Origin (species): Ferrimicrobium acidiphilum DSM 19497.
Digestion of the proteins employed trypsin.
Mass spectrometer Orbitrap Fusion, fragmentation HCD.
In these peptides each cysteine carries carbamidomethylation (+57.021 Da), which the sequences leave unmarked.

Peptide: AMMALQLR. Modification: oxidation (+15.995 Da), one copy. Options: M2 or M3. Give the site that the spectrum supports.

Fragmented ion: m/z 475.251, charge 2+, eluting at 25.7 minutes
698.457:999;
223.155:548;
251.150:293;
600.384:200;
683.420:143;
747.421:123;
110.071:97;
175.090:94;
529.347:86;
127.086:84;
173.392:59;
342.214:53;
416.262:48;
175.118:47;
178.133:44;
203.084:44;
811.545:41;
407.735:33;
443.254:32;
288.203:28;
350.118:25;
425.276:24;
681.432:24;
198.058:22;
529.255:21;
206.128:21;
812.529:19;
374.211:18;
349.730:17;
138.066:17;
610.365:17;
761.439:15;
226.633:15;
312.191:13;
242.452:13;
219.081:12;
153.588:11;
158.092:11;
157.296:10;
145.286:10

It is M3, and not M2, that fits b2+ at 203.084, y6++ at 374.211 and y6+ at 747.421. Answer: M3 (AMM(ox)ALQLR).

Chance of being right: 0.99
Peak annotations: 158.092 [y1-NH3+] | 175.090 [a2+] | 175.118 [y1+] | 203.084 [b2+] | 288.203 [y2+] | 342.214 [y6-CH4SO++] | 350.118 [b3+] | 374.211 [y6++] | 416.262 [y3+] | 443.254 [precursor-CH4SO++] | 529.347 [y4+] | 600.384 [y5+] | 683.420 [y6-CH4SO+] | 747.421 [y6+]